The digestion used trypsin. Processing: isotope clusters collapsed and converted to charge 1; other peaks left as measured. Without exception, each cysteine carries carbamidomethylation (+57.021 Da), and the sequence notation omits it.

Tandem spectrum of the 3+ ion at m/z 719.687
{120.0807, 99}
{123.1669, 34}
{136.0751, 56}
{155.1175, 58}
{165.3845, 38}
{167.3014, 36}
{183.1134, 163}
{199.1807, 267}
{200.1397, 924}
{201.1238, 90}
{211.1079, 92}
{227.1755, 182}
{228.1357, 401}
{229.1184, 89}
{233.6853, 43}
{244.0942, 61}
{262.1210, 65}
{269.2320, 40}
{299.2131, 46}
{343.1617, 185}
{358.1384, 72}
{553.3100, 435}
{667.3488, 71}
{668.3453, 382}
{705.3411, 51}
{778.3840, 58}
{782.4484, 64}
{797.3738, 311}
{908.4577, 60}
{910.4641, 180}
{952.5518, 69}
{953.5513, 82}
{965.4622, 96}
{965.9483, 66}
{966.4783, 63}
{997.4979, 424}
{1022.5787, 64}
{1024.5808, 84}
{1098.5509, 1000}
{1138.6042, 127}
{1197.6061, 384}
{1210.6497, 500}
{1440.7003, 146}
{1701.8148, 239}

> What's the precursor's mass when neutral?
Computed: 2156.039 Da. Method: (m/z − 1.00728) × 3.

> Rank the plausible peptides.
- NLDLFNNEVTSIEDYRSK (99%)

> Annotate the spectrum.
1098.55 [y9+], 200.14 [a2+], 553.31 [y4+], 997.50 [y8+], 228.14 [b2+], 1197.61 [y10+], 668.35 [y5+], 797.37 [y6+], 1701.81 [y14+], 343.16 [b3+], 910.46 [y7+], 183.11 [internal VT-H2O], 1440.70 [y12+], 120.08 [imm F], 965.46 [y16++], 211.11 [b2-NH3+], 201.12 [internal VT], 229.12 [internal LD], 358.14 [internal NNE], 262.12 [internal FN], 244.09 [internal NE], 136.08 [imm Y]

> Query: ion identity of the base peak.
m/z 1098.5509 is y9+: the last 9 residues (TSIEDYRSK), charge 1+.